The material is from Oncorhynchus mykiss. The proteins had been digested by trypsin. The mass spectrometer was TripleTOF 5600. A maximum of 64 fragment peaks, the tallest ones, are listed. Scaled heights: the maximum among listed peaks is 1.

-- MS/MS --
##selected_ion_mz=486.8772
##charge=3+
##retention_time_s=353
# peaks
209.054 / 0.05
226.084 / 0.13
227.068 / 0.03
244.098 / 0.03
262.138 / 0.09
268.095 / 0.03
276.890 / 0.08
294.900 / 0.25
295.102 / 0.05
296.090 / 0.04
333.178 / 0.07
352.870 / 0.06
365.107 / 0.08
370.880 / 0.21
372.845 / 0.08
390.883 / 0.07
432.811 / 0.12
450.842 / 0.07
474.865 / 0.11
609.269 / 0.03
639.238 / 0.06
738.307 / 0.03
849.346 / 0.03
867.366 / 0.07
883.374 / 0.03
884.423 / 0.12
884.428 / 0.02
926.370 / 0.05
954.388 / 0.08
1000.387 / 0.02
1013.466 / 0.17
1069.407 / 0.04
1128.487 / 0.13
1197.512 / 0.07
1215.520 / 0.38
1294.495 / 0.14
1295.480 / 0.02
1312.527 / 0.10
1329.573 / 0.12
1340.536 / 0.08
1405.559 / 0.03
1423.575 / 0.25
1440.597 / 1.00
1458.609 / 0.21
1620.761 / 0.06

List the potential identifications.
ENSDEEREHADK - 0.99

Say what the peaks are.
262.138 → y2
333.178 → y3
884.423 → y7
1013.466 → y8
1128.487 → y9
1215.520 → y10
1329.573 → y11
1312.527 → b11
1197.512 → y10-H2O
226.084 → b2-H2O
227.068 → b2-NH3
1294.495 → b11-H2O
1295.480 → b11-NH3
1458.609 → precursor

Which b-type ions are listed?
b11.

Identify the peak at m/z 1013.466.
Peak m/z 1013.466 -> y8: the last 8 residues (EEREHADK), charge 1+.